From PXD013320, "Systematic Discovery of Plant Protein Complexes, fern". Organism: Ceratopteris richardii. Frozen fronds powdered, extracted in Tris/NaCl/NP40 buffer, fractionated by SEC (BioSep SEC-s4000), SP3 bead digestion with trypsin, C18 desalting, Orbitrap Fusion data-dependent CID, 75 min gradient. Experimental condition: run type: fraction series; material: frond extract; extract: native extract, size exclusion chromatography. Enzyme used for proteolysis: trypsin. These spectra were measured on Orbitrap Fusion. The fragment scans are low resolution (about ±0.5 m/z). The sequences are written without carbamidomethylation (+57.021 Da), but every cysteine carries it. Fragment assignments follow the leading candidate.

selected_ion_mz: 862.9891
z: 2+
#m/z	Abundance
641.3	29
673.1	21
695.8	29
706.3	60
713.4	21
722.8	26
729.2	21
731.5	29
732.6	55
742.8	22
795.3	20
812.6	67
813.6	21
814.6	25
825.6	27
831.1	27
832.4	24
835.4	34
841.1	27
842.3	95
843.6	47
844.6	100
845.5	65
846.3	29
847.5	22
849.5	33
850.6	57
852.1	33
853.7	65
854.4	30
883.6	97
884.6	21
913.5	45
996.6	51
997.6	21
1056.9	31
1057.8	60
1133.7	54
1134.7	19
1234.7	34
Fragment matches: 812.6 -> y8, 883.6 -> y9, 996.6 -> y10, 1133.7 -> y11, 1234.7 -> y12, 732.6 -> y14²⁺, 729.2 -> b6, 842.3 -> b7, 913.5 -> b8, 825.6 -> b7-NH3, 853.7 -> precursor-H2O²⁺, 813.6 -> y8 13C, 884.6 -> y9 13C, 997.6 -> y10 13C, 1134.7 -> y11 13C
Putative IDs:
- FNTQTHLAPILATAVK: highly likely
Mods: none
Molecular formula: C79H129N21O22
Share of listed intensity explained: 44%
Bonds covered: 6 of 15
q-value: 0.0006
Organism: Ceratopteris richardii
Observed mass: 1723.964 Da
Stretches of unproven order: F1-N2, T3-Q4, P9-K16